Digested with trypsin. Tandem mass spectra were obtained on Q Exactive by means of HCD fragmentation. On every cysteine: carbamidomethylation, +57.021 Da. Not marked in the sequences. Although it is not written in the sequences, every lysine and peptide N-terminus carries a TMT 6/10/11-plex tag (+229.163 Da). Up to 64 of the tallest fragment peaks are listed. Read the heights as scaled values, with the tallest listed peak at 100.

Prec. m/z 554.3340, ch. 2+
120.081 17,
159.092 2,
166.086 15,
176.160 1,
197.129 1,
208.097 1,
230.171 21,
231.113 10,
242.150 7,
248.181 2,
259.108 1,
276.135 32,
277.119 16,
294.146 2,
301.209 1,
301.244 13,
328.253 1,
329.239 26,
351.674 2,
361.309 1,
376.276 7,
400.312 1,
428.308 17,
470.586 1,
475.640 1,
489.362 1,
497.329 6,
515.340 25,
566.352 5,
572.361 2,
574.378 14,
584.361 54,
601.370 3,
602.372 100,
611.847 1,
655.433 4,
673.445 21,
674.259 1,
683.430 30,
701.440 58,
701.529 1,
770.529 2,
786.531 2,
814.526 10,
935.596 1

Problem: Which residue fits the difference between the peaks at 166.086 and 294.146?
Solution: Between the peaks lies a gap of 128.060, matching glutamine (Q), for which the residue mass is 128.059.

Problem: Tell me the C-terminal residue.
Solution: It is phenylalanine (F).

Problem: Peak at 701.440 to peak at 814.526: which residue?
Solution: A gap of 113.086 fits leucine or isoleucine (L/I), residue mass 113.084.

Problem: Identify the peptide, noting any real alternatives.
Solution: VVSSVLQF
Estimated confidence: firm, 99%
Other candidates: n/a

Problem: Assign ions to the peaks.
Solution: 602.372 -> b4, 701.440 -> b5, 584.361 -> b4-H2O, 276.135 -> y2-H2O, 683.430 -> b5-H2O, 329.239 -> b1, 515.340 -> b3, 673.445 -> a5, 230.171 -> whole tag, 120.081 -> immonium F, 428.308 -> b2, 277.119 -> y2-NH3, 166.086 -> y1, 574.378 -> a4, 301.244 -> a1, 814.526 -> b6, 242.150 -> internal LQ, 497.329 -> b3-H2O, 786.531 -> a6, 294.146 -> y2, 400.312 -> a2

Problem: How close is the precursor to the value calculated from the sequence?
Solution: Theoretical m/z 554.3342; mass error -0.4 ppm.